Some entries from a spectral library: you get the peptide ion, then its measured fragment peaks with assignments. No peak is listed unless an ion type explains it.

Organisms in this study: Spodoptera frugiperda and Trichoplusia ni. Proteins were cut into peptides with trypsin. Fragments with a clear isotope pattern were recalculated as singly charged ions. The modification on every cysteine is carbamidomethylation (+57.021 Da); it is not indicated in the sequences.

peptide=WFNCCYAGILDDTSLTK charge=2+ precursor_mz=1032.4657
1) 120.081|8188 [imm. F]
2) 129.066|1359 [internal-AG]
3) 129.102|5029 [y1-H2O]
4) 130.086|2866 [y1-NH3]
5) 133.043|2920 [imm. C(cam)]
6) 136.076|5493 [imm. Y]
7) 147.113|5576 [y1]
8) 159.091|8359 [imm. W]
9) 171.113|1290 [internal-GI]
10) 201.123|2534 [internal-SL]
11) 242.149|1449 [internal-AGI]
12) 248.160|4697 [y2]
13) 262.118|1488 [internal-FN]
14) 275.081|3042 [internal-NC]
15) 306.160|8866 [a2]
16) 321.068|1274 [internal-CC]
17) 334.155|4948 [b2]
18) 361.243|1761 [y3]
19) 431.173|1555 [b3-NH3]
20) 435.111|2208 [internal-NCC]
21) 448.197|1918 [b3]
22) 448.276|3142 [y4]
23) 549.326|5048 [y5]
24) 664.348|3615 [y6]
25) 779.375|4050 [y7]
26) 892.463|7397 [y8]
27) 1005.542|1263 [y9]
28) 1062.571|9999 [y10]
29) 1133.603|6918 [y11]
30) 1296.666|5156 [y12]
31) 1456.697|1435 [y13]
How sure: 99%

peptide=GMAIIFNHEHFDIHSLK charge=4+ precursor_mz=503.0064
1) 110.072|7935 [imm. H]
2) 120.081|9999 [imm. F]
3) 129.102|5697 [y1-H2O]
4) 130.086|3185 [y1-NH3]
5) 147.113|4953 [y1]
6) 161.074|7575 [a2]
7) 189.069|5295 [b2]
8) 260.107|1927 [b3]
9) 260.197|1968 [y2]
10) 338.184|909 [internal-IHS]
11) 347.229|2250 [y3]
12) 468.261|748 [b5-H2O]
13) 597.374|1238 [y5]
14) 688.843|773 [y11^2]
15) 859.475|1212 [y7]
16) 996.525|2067 [y8]
17) 1262.621|2343 [y10]
18) 1359.629|1791 [y11-NH3]
19) 1523.733|2867 [y12]
20) 1636.817|1628 [y13]
How sure: 99%

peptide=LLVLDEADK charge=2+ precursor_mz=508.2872
1) 129.102|2265 [y1-H2O]
2) 130.086|1421 [y1-NH3]
3) 147.113|2966 [y1]
4) 199.181|9999 [a2]
5) 227.175|5037 [b2]
6) 262.139|2782 [y2]
7) 316.114|1227 [internal-DEA]
8) 328.184|770 [internal-VLD]
9) 333.177|2279 [y3]
10) 358.160|707 [internal-LDE]
11) 429.194|536 [internal-LDEA]
12) 431.142|568 [internal-DEAD]
13) 444.208|774 [y4-H2O]
14) 462.218|1892 [y4]
15) 577.247|2589 [y5]
16) 690.330|3760 [y6]
17) 789.399|5576 [y7]
18) 902.483|1129 [y8]
How sure: 99%